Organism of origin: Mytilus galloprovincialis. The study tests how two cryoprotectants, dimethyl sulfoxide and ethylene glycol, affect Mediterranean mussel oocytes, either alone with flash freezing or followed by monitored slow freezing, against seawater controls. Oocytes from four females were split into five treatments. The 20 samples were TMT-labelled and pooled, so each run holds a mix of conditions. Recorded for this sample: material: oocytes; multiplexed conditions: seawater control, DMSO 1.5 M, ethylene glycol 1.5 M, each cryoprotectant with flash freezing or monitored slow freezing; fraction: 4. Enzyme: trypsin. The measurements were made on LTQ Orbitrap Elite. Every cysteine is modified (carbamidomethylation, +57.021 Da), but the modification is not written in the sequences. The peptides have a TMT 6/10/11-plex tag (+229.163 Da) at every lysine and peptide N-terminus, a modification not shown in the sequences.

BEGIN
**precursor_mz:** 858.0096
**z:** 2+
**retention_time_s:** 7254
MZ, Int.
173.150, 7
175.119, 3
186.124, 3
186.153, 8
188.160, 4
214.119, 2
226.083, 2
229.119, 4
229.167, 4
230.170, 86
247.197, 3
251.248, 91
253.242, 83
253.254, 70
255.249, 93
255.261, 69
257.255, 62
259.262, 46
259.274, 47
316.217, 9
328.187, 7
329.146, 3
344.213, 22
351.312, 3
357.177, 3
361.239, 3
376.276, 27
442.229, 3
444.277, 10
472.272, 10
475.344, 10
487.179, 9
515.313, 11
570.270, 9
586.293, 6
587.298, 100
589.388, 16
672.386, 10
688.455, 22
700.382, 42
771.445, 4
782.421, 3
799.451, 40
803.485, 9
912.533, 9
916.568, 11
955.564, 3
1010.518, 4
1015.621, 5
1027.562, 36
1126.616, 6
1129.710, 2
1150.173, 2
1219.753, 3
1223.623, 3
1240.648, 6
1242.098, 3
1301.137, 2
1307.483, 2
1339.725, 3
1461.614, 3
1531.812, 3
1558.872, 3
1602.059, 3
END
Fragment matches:
whole tag	230.170
a1	316.217
int. DIV	328.187
int. DVN	329.146
b1	344.213
int. QDI	357.177
y1	376.276
int. IDVN	442.229
a2	444.277
b2	472.272
y2	475.344
b3-NH3	570.270
b3	587.298
y3	589.388
a4	672.386
y4	688.455
b4	700.382
b5-NH3	782.421
b5	799.451
y5	803.485
b6	912.533
y6	916.568
b7	1027.562
Proposed peptides: {"NQDIVIDVNVK": 0.99}
Mods: only the fixed ones; Mass error: +0.9 ppm; Intensity explained: 42%; Bond coverage: 10 of 10; Protein: Lysosomal-associated transmembrane protein (MGAL_10B015531, A0A8B6EY18)